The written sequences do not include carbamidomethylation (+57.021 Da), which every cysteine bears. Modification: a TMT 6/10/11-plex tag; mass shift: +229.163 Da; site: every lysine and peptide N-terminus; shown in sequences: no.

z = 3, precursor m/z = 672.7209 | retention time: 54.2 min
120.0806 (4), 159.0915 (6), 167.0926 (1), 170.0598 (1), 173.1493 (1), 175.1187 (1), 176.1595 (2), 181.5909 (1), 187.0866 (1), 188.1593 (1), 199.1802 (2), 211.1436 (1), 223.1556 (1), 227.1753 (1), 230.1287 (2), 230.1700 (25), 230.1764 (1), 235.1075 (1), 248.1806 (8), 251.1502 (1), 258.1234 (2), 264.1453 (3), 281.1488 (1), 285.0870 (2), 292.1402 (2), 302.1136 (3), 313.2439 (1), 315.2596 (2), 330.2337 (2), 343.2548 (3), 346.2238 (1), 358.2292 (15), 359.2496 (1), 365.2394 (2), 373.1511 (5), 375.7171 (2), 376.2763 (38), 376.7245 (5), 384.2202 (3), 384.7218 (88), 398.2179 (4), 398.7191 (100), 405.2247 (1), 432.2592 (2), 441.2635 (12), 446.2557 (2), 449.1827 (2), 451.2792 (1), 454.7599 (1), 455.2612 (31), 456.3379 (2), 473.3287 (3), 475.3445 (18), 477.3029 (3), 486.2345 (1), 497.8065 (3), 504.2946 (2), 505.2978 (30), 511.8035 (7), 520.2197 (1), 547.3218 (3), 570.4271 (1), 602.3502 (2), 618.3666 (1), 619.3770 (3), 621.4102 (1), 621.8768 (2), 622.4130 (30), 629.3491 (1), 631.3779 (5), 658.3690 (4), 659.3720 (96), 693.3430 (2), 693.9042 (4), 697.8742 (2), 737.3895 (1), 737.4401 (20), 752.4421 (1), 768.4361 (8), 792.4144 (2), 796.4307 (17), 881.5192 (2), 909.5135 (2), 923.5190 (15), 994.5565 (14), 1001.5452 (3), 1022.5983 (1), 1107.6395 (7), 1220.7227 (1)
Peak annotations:
| m/z | ion |
|---|---|
| 120.0806 | imm. F |
| 159.0915 | imm. W |
| 199.1802 | internal LL-CO |
| 223.1556 | internal HL-CO |
| 227.1753 | internal LL |
| 230.1287 | internal AW-CO |
| 230.1700 | intact tag |
| 251.1502 | internal HL |
| 258.1234 | internal AW |
| 292.1402 | internal PGH |
| 302.1136 | internal WD |
| 330.2337 | a1 |
| 358.2292 | b1 |
| 359.2496 | y1-NH3 |
| 373.1511 | internal AWD |
| 376.2763 | y1 |
| 398.7191 | b5²⁺ |
| 405.2247 | internal PGHL |
| 446.2557 | b6-H2O²⁺ |
| 449.1827 | internal WDF |
| 455.2612 | b6²⁺ |
| 475.3445 | y2 |
| 477.3029 | a2 |
| 486.2345 | internal LAWD |
| 505.2978 | b2 |
| 511.8035 | b7²⁺ |
| 520.2197 | internal AWDF |
| 547.3218 | b8²⁺ |
| 602.3502 | b3 |
| 622.4130 | y3 |
| 631.3779 | a4 |
| 659.3720 | b4 |
| 697.8742 | b10²⁺ |
| 737.4401 | y4 |
| 768.4361 | a5 |
| 796.4307 | b5 |
| 881.5192 | a6 |
| 909.5135 | b6 |
| 923.5190 | y5 |
| 994.5565 | y6 |
| 1022.5983 | b7 |
| 1107.6395 | y7 |
| 1220.7227 | y8 |
Hits:
1. QFPGHLLAWDFVK [very high]
Formula: C93[13C]8H148N20[15N]2O21 | Calculated monoisotopic mass: 2015.1398 Da | Intensity explained: 74% | Backbone bonds with an ion: 12 of 12 | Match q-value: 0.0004 | From protein: Leucyl-cystinyl aminopeptidase (Lnpep, P97629) | Neutral mass: 2015.141 Da

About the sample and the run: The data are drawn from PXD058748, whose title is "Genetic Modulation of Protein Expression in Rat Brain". Taxon: Rattus norvegicus. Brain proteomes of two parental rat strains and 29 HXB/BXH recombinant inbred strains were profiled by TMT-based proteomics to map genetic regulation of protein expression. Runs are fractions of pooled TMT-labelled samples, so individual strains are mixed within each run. Digestion enzyme: trypsin. Acquired on Orbitrap Fusion with HCD.